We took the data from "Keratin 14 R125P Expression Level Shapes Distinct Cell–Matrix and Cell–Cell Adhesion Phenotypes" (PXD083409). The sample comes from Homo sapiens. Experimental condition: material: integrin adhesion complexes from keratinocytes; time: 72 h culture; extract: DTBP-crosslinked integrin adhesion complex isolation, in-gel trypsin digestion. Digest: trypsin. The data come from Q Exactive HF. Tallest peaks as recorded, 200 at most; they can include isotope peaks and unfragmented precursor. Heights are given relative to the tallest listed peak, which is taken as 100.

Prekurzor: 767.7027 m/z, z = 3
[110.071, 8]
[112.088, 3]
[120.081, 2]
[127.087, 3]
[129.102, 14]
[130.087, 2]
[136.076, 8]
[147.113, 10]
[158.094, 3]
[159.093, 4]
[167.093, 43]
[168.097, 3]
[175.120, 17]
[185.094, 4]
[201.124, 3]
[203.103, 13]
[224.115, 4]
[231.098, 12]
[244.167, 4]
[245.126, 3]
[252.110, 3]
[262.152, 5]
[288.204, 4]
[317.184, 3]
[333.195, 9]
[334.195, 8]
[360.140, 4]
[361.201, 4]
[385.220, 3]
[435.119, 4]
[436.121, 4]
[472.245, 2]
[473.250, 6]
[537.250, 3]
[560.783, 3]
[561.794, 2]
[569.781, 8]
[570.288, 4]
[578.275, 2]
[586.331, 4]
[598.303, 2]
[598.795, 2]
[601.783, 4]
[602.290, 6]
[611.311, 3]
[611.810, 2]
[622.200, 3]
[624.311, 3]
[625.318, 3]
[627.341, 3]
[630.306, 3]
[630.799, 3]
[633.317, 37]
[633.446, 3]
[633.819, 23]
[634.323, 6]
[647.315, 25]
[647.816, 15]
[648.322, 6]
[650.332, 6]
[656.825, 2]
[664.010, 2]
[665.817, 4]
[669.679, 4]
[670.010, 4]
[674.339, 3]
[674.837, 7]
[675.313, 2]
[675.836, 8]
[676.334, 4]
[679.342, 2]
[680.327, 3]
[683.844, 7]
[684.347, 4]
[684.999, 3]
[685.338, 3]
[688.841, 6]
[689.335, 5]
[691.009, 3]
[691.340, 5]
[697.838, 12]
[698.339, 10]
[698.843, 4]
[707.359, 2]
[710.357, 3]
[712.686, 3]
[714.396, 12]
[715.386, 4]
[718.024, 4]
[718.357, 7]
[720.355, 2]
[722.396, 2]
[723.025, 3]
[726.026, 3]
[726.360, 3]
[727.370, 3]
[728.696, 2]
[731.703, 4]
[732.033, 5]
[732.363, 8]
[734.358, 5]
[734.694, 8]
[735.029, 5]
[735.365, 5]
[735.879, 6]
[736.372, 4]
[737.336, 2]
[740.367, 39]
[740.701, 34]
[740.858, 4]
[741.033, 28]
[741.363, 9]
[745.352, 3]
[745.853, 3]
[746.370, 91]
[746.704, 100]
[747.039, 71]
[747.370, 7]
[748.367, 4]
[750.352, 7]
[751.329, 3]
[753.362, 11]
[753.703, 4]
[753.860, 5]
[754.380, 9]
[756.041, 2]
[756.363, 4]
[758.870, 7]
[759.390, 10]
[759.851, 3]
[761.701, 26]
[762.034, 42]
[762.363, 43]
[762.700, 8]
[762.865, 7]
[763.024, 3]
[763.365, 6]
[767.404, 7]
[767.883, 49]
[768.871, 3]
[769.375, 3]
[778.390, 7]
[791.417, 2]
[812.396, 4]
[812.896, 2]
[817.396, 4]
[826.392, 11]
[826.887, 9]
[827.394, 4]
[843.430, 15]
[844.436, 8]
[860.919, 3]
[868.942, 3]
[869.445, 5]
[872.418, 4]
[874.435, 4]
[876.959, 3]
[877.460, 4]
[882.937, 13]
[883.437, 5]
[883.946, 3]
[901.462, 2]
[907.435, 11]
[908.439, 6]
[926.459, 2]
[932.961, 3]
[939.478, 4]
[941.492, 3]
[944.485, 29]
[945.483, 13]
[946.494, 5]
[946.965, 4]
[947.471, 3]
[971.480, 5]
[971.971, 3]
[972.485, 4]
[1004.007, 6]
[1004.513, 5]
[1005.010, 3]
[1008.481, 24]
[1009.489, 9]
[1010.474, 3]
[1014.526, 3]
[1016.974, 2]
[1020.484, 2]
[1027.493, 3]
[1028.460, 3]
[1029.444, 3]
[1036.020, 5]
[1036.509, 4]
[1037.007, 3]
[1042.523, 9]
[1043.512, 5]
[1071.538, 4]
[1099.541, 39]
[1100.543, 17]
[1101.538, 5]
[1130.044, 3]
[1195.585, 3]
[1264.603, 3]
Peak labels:
  175.120 y1
  262.152 y2
  537.250 y4
  650.332 y5
  778.390 y6
  907.435 y7
  1008.481 y8
  601.783 y9++
  630.306 y10++
  665.817 y11++
  1036.020 y17++
  691.009 y17+++
  231.098 b2
  360.140 b3
  872.418 b7
  971.480 b8
  1042.523 b9
  1099.541 b10
  647.315 b11++
  697.838 b12++
  826.392 b14++
  882.937 b15++
  946.965 b16++
  1020.484 b17++
  158.094 y1-NH3
  245.126 y2-NH3
  473.250 y4-CH4SO
  586.331 y5-CH4SO
  714.396 y6-CH4SO
  843.430 y7-CH4SO
  944.485 y8-CH4SO
  1195.585 y10-CH4SO
  633.819 y11-CH4SO++
  1004.007 y17-CH4SO++
  1027.493 y17-NH3++
  688.841 b12-H2O++
  753.362 b13-H2O++
  817.396 b14-H2O++
  203.103 a2
  1014.526 a9
  746.370 precursor-CH4SO+++
  761.701 precursor-H2O+++
  762.034 precursor-NH3+++
  385.220 int. REV
  472.245 int. TEQL
  110.071 immonium H
  112.088 immonium R-NH3
  602.290 y9++ M+1
  634.323 y11-CH4SO++ M+1
  647.816 b11++ M+1
  648.322 b11++ M+2
  691.340 y17+++ M+1
  698.339 b12++ M+1
  698.843 b12++ M+2
  746.704 precursor-CH4SO+++ M+1
  747.039 precursor-CH4SO+++ M+2
  747.370 precursor-CH4SO+++ M+3
  753.860 b13-H2O++ M+1
  762.363 precursor-NH3+++ M+1
  762.700 precursor-NH3+++ M+2
  826.887 b14++ M+1
  827.394 b14++ M+2
  844.436 y7-CH4SO M+1
  883.437 b15++ M+1
  883.946 b15++ M+2
  908.439 y7 M+1
  945.483 y8-CH4SO M+1
  946.494 y8-CH4SO M+2
  947.471 b16++ M+1
  972.485 b8 M+1
  1004.513 y17-CH4SO++ M+1
  1005.010 y17-CH4SO++ M+2
  1009.489 y8 M+1
  1100.543 b10 M+1
  1101.538 b10 M+2
Putative peptide: TEELNREVAGH(cam)TEQLQM(ox)SR
Chance of being right: 0.90
Modifications: carbamidomethylation on H11 and oxidation on M17
Chemical formula: C92H153N31O36S
Calculated monoisotopic mass: 2300.0815 Da
Mass error: +2.1 ppm
Share of listed intensity explained: 57%
Bonds covered: 14 of 18
Measured neutral mass: 2300.086 Da
Order not fixed by the main ion series: T1-E2, L4-E7